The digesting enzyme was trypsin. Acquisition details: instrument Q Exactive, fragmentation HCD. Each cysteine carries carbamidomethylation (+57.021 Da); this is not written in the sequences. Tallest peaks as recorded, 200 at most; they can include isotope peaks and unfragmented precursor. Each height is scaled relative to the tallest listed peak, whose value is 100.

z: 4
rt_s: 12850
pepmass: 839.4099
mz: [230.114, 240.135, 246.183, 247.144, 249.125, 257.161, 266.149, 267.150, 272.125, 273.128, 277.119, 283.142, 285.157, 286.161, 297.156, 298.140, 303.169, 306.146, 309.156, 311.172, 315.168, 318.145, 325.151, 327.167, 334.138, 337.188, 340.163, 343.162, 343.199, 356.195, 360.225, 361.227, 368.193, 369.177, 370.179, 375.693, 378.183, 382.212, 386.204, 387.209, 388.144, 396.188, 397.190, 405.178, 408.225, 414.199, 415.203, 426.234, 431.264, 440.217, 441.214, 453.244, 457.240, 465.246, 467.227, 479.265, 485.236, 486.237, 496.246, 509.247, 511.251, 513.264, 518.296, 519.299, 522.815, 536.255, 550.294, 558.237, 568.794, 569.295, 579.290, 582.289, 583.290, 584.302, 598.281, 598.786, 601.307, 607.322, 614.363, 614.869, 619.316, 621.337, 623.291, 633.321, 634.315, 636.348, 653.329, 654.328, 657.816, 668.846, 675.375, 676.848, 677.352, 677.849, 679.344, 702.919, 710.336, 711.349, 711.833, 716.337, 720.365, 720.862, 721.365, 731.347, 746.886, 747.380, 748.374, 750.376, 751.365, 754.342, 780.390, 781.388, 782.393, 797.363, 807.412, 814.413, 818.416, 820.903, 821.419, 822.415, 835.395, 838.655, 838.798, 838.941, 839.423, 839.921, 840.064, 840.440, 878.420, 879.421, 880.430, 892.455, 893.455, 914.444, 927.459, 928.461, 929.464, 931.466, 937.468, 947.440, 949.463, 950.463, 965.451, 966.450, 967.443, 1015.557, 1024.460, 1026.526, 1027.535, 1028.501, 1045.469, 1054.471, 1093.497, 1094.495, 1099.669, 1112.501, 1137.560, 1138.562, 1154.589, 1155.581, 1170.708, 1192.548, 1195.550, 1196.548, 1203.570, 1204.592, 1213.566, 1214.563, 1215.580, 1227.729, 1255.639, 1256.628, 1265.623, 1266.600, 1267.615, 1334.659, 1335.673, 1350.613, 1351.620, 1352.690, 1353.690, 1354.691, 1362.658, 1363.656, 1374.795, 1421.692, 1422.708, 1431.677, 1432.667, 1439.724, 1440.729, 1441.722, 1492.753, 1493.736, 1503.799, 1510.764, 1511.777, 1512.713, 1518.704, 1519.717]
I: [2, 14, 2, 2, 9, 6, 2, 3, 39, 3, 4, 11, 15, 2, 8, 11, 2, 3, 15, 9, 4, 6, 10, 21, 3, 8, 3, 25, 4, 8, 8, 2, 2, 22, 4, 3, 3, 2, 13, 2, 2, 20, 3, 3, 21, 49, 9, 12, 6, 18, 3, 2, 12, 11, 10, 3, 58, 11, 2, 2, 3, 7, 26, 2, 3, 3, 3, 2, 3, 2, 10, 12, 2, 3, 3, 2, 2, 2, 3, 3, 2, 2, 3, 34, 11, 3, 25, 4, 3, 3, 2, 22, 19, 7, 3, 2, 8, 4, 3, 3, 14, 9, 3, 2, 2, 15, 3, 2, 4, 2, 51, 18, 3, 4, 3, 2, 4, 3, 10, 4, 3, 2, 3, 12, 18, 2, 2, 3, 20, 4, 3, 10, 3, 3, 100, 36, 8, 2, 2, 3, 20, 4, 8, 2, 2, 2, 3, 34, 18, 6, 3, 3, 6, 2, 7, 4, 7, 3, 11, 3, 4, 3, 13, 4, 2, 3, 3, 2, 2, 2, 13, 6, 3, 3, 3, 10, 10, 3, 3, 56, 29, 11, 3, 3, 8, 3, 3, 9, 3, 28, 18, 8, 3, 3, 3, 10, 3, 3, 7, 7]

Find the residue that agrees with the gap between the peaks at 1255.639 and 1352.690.
The separation is 97.051, consistent with proline (P) at residue mass 97.053.

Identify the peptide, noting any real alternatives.
  AEAAAAPAPAAGPGQMSFTFASPTQVFFDSANVK - 99%

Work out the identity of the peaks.
y8: 927.459
b6: 485.236
y12: 1352.690
y7: 780.390
b5: 414.199
b3: 272.125
y8 M+1: 928.461
y9: 1026.526
y6: 633.321
y12 M+1: 1353.690
y13: 1439.724
y5: 518.296
b4: 343.162
b8: 653.329
y12++: 676.848
internal PAPAA: 408.225
internal PTQ: 327.167
b5-H2O: 396.188
y12++ M+1: 677.352
y7 M+1: 781.388
y9 M+1: 1027.535
y13 M+1: 1440.729
internal PTQ-H2O: 309.156
internal ANV: 285.157
internal AAP: 240.135
y13++: 720.365
a5: 386.204
y11: 1255.639
b7: 582.289
internal PTQV: 426.234
a6: 457.240
b6 M+1: 486.237
y10: 1154.589
y12 M+2: 1354.691
internal PGQ: 283.142
internal PAPAAG: 465.246
b11: 892.455
a16: 1334.659
y14: 1510.764
b6-H2O: 467.227
a16 M+1: 1335.673
b10: 821.419
b4-H2O: 325.151
b5 M+1: 415.203
b17-H2O: 1431.677
y13++ M+1: 720.862
internal FT: 249.125
internal AAAP: 311.172
internal APAP: 337.188
y13 M+2: 1441.722
internal PAAG: 297.156
y8 M+2: 929.464
y3: 360.225
y10-NH3: 1137.560
y12++ M+2: 677.849
y4: 431.264
b10 M+1: 822.415
b8 M+1: 654.328
a4: 315.168
y3-NH3: 343.199
b5-H2O M+1: 397.190
y14-H2O: 1492.753
b11 M+1: 893.455
y13-NH3: 1422.708
internal GPGQ: 340.163
y13++ M+2: 721.365
b16 M+1: 1363.656
b3 M+1: 273.128
y10-NH3 M+1: 1138.562
y15-NH3++: 820.903
y10-H2O++: 568.794
y7 M+2: 782.393
y14-NH3: 1493.736
internal FAS: 306.146
b16: 1362.658
y14 M+1: 1511.777
y2: 246.183
internal DSAN: 388.144
internal PAP: 266.149
internal TQ: 230.114
y22++: 1203.570
y14-H2O++: 746.886
b12-H2O: 931.466
b9: 750.376
b7 M+1: 583.290
y5 M+1: 519.299
internal ANV M+1: 286.161
y3 M+1: 361.227
y10-H2O++ M+1: 569.295
y11-H2O++: 619.316
internal VF: 247.144
a5 M+1: 387.209